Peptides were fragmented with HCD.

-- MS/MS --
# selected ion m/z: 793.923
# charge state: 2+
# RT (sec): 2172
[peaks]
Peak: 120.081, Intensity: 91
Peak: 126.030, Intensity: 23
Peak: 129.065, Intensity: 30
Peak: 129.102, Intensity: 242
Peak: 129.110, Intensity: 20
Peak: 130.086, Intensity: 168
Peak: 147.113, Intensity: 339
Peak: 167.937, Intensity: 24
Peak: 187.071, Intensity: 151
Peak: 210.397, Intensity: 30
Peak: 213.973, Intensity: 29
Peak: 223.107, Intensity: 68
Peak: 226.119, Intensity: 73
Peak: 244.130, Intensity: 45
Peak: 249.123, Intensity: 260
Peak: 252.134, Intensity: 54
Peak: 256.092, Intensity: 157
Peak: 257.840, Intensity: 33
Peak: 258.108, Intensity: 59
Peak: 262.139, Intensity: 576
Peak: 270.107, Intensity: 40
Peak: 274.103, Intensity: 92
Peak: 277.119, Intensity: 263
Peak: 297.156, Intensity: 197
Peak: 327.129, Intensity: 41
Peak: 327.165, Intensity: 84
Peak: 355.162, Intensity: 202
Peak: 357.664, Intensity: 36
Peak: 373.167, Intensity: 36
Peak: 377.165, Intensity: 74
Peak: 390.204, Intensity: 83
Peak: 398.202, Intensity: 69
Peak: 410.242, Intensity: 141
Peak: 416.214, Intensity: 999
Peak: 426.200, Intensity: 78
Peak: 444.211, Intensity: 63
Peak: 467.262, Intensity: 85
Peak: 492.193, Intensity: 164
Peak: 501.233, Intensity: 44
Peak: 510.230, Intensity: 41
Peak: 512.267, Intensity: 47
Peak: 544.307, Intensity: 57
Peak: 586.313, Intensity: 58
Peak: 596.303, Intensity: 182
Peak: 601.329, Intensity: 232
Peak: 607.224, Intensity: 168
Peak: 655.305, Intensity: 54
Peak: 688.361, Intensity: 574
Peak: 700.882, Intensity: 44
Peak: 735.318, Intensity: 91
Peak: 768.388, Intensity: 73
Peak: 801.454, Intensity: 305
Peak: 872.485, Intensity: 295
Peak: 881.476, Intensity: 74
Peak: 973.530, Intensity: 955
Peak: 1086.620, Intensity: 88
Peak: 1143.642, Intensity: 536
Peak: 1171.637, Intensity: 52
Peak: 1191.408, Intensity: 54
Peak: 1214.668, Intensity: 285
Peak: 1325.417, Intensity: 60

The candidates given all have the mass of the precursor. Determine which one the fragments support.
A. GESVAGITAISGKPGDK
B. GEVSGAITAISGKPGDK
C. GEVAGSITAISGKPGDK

(A)
Count of matched b and y ions: 20 for A, 17 for B and 15 for C.

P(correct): 99%
Fragment matches: 416.214 -> y4; 973.530 -> y10; 262.139 -> y2; 688.361 -> y7; 1143.642 -> y12; 147.113 -> y1; 801.454 -> y8; 872.485 -> y9; 1214.668 -> y13; 129.102 -> y1-18; 601.329 -> y6; 355.162 -> b4-18; 596.303 -> b7-18; 130.086 -> y1-17; 256.092 -> b3-18; 187.071 -> b2; 274.103 -> b3; 1086.620 -> y11; 426.200 -> b5-18; 881.476 -> b10-18; 768.388 -> b9-18; 398.202 -> y4-18; 444.211 -> b5; 586.313 -> b13^2; 544.307 -> y5; 1171.637 -> b13; 244.130 -> y2-18; 700.882 -> y15^2; 501.233 -> b6; 270.107 -> int PGD; 373.167 -> b4; 129.065 -> int AG